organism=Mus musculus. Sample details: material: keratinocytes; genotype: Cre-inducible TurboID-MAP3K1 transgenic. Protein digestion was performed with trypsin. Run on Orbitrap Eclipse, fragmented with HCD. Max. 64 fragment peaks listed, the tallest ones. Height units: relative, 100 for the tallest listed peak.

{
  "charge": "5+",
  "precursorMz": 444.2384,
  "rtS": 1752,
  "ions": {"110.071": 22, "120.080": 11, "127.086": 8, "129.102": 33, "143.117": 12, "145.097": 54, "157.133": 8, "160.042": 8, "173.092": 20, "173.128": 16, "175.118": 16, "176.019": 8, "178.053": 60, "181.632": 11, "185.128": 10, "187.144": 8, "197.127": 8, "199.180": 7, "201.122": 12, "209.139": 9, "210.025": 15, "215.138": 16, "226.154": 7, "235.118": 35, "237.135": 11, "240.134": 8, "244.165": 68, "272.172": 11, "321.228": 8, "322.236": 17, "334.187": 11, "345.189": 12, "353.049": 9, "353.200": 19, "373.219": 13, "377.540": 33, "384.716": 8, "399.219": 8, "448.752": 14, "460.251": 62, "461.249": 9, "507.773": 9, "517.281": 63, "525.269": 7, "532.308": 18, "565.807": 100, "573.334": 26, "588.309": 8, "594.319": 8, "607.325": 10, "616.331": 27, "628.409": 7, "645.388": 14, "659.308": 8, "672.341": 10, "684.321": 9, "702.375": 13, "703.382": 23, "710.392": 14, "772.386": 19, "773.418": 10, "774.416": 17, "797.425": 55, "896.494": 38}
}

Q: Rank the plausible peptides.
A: TAQEKDSLITPHVSHLSTPR - 0.99

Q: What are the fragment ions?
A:
110.071 imm. H
145.097 a2
173.092 b2
173.128 int. SL-CO
175.118 y1
187.144 int. IT-CO
197.127 int. IT-H2O
201.122 int. SL
209.139 int. HV-CO
215.138 int. IT
235.118 int. PH
237.135 int. HV
272.172 y2
334.187 int. PHV
345.189 y9^3
373.219 y3
377.540 y10^3
399.219 y7^2
448.752 y8^2
460.251 y4
517.281 y9^2
565.807 y10^2
573.334 y5
607.325 y11-H2O^2
616.331 y11^2
710.392 y6
797.425 y7
896.494 y8

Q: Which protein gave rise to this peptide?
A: E3 SUMO-protein ligase RanBP2 (Ranbp2, Q9ERU9), residues 2278 to 2297.

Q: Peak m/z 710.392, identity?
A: m/z 710.392: y6, the last 6 residues (HLSTPR), charge 1+.

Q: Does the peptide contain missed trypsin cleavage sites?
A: 1; cleavage was missed after K5.

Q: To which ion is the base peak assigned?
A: m/z 565.807 is labelled y10^2, which refers to the last 10 residues (PHVSHLSTPR), charge 2+.